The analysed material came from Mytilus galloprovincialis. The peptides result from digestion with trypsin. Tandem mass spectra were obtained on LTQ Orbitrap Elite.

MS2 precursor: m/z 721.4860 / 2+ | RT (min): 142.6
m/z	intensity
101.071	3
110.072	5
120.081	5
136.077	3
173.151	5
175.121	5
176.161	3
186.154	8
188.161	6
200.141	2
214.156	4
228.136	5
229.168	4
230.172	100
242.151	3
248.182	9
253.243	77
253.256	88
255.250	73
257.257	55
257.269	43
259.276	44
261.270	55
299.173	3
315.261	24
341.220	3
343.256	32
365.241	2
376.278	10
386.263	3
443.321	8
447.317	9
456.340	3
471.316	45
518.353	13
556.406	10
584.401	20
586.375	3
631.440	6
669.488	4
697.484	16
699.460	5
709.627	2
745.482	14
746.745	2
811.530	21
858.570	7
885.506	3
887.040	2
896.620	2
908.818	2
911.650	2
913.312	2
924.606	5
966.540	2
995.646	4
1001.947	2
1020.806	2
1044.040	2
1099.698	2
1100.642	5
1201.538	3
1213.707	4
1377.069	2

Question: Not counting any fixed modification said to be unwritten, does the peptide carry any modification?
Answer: Yes. Modification(s): a TMT 6/10/11-plex tag on the N-terminus and a TMT 6/10/11-plex tag on K9.

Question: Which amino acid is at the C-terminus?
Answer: It is lysine (K).

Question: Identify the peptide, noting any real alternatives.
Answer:
* (tmt)-LQIINLAAK(tmt), very high, 99%

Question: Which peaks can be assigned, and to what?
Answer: y1 376.28; y2 447.32; y3 518.35; y4 631.44; y5 745.48; y6 858.57; b1 343.26; b2 471.32; b3 584.40; b4 697.48; b5 811.53; b6 924.61; b7 995.65; a1 315.26; a2 443.32; a3 556.41; a4 669.49; a6 896.62; internal-NLA 299.17; internal-IIN 341.22; immonium Q 101.07; cleaved tag 230.17